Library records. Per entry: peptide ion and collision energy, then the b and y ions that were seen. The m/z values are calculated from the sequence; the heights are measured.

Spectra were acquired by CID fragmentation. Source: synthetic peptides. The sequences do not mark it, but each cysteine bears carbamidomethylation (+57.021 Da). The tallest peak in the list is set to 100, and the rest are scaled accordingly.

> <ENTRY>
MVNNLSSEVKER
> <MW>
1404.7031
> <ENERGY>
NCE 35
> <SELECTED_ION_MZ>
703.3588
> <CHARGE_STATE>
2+
        Mass    Rel. Int.        label
    231.1162            2           b2
    304.1616            7           y2
    345.1591            5           b3
    432.2565           12           y3
    459.2020            7           b4
    474.2614            3         y8++
    531.3250           21           y4
    572.2861           17           b5
    588.3044          100        y10++
    616.3030            2        b11++
    637.8386           12        y11++
    659.3181            5           b6
    660.3675           10           y5
    747.3995           27           y6
    834.4316          100           y7
    875.3928            3           b8
    947.5156           21           y8
    974.4612            3           b9
   1061.5586           13           y9
   1175.6014           19          y10
   1231.5988            8          b11
   1274.6699            1          y11
END

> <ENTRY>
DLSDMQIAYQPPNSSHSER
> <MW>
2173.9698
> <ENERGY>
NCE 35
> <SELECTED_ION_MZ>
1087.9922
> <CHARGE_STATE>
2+
        Mass    Rel. Int.        label
    391.1936            1           y3
    528.2525            1           y4
    615.2845            2           y5
    686.8157            1        y12++
    690.2763            4           b6
    702.3165            3           y6
    803.3604            7           b7
    872.9072            5        y15++
    874.3975            8           b8
    913.4122            5           y8
    973.9367            2        y17++
   1010.4650          100           y9
   1030.4788            6        y18++
   1037.4608           11           b9
   1138.5236           13          y10
   1165.5194           13          b10
   1301.5869           12          y11
   1372.6240           17          y12
   1485.7081            4          y13
END

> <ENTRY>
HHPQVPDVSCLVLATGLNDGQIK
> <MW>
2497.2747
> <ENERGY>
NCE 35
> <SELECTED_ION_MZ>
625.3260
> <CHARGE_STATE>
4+
        Mass    Rel. Int.        label
    250.6219            4         b4++
    260.1969            7           y2
    275.1251            6           b2
    300.1561           15         b5++
    348.6824            1         b6++
    386.5101            1       b10+++
    388.2554            2           y3
    394.2191            4         y7++
    406.1959            4         b7++
    422.7298            4         y8++
    424.2047            4       b11+++
    445.2769            8           y4
    455.7301            4         b8++
    457.2276           16       b12+++
    473.2536            9         y9++
    494.9222           45       b13+++
    500.2365           20           b4
    508.7722            8        y10++
    518.6013           80       b14+++
    552.2839           64       b15+++
    560.3038           11           y5
    565.3142          100        y11++
    571.2910            6       b16+++
    579.2615           10        b10++
    599.3049           35           b5
    608.9857           27       b17+++
    614.8484            4        y12++
    635.8035           12        b11++
    647.0000            5       b18+++
    671.3904            2        y13++
    674.3468           31           y6
    685.3377           68        b12++
    696.3576            8           b6
    704.3495            7       b20+++
    741.8798           38        b13++
    747.0356           22       b21+++
    751.4058            3        y14++
    777.3983           36        b14++
    784.7303           35       b22+++
    787.4308           23           y7
    794.9218            2        y15++
    811.3846            4           b7
    827.9221           10        b15++
    844.4523           41           y8
    856.4329           33        b16++
    910.4530            2           b8
    912.9749            6        b17++
    945.5000           17           y9
    950.4958            5        y18++
   1000.0301            2        y19++
   1016.5371            8          y10
   1112.5857            5        y21++
   1120.0498           17        b21++
   1129.6212            3          y11
END

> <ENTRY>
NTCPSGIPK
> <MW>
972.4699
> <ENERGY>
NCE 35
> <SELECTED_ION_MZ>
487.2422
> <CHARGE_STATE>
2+
        Mass    Rel. Int.        label
    147.1128            4           y1
    216.0979           28           b2
    244.1656           47           y2
    299.6816            2         y6++
    357.2496            4           y3
    376.1285           32           b3
    379.6969           28         y7++
    414.2711            8           y4
    430.2207           26         y8++
    473.1813            4           b4
    501.3031            4           y5
    560.2133            9           b5
    598.3559          100           y6
    617.2348            2           b6
    730.3188           45           b7
    758.3865           92           y7
    827.3716            9           b8
END